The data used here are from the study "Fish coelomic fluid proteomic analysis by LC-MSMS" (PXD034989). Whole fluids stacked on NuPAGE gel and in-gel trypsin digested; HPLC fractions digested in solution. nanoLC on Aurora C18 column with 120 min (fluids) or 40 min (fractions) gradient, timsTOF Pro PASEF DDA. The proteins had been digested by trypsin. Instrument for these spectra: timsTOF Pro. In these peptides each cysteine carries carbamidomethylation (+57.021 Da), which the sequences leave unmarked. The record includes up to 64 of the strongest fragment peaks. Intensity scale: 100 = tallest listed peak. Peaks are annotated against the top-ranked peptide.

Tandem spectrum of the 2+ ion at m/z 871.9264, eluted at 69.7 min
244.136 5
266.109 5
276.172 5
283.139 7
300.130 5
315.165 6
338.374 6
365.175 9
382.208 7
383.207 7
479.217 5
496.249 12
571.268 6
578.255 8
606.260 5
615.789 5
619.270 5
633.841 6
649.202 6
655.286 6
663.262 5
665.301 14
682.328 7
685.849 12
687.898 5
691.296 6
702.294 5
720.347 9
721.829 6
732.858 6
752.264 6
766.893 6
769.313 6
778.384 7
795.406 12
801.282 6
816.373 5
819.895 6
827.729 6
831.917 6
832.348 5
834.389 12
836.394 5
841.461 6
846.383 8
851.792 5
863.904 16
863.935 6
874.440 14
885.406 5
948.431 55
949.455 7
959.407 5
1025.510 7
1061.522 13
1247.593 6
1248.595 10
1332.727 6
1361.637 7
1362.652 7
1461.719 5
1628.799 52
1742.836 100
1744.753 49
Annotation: 720.347 [y6], 834.389 [y7 +N], 948.431 [y8 +N], 1061.522 [y9 +I], 1247.593 [y10 +W], 1361.637 [y11 +N], 1628.799 [y14 +PAV], 283.139 [b3 +NPA], 382.208 [b4 +V], 496.249 [b5 +N], 682.328 [b6 +W], 795.406 [b7 +I], 244.136 [y2-H2O], 816.373 [y7-H2O], 615.789 [y10-NH3++], 266.109 [b3-NH3], 365.175 [b4-NH3], 479.217 [b5-NH3], 665.301 [b6-NH3], 778.384 [b7-NH3], 1248.595 [b11-NH3], 1742.836 [parent], 1362.652 [y11 iso1]
Proposed peptide: NPAVNWINNLETDSR
Confidence in the match: 0.99
Theoretical neutral mass: 1741.8384 Da
Precursor error: -0.1 ppm
Intensity explained: 55%
Bonds covered: 8 of 14
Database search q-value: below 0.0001
Precursor neutral mass: 1741.838 Da
Order taken from the database: P2-A3, L10-R15